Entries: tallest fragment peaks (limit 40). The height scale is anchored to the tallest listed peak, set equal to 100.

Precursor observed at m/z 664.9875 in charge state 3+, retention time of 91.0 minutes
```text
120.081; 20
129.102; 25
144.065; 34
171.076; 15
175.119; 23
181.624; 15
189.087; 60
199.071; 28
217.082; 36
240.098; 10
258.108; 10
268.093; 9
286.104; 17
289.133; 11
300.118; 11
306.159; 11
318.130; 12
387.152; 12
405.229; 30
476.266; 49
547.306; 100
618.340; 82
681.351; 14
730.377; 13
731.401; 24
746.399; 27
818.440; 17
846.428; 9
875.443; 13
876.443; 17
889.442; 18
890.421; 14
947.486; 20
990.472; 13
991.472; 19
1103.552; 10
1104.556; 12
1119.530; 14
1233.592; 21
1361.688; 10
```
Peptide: DTSTEVKELDEQAAAVMR
Est. probability: 99%
Precursor error: -3.2 ppm; Matched intensity: 67%; Cleavages seen: 12 of 17; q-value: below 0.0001; Observed mass: 1991.941 Da; Residues whose order the peaks leave open: D1-T2, S3-E5, V6-E8
Peak assignments:
```text
120.081; 20 n/a
129.102; 25 n/a
144.065; 34 n/a
171.076; 15 n/a
175.119; 23 y1
181.624; 15 n/a
189.087; 60 a2
199.071; 28 b2-H2O
217.082; 36 b2
240.098; 10 internal EQ-H2O
258.108; 10 internal EQ
268.093; 9 n/a
286.104; 17 b3-H2O
289.133; 11 y2-NH3
300.118; 11 internal STE-H2O
306.159; 11 y2
318.130; 12 internal STE
387.152; 12 b4-H2O
405.229; 30 y3
476.266; 49 y4
547.306; 100 y5
618.340; 82 y6
681.351; 14 n/a
730.377; 13 y13++
731.401; 24 n/a
746.399; 27 y7
818.440; 17 n/a
846.428; 9 n/a
875.443; 13 y8
876.443; 17 n/a
889.442; 18 n/a
890.421; 14 b8
947.486; 20 n/a
990.472; 13 y9
991.472; 19 n/a
1103.552; 10 y10
1104.556; 12 y10 iso1
1119.530; 14 n/a
1233.592; 21 n/a
1361.688; 10 n/a
```

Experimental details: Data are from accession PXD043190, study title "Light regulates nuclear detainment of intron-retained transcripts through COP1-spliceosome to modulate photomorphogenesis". The origin of the sample is Arabidopsis thaliana. The digesting enzyme was trypsin. Spectra were recorded on Orbitrap Fusion using HCD fragmentation.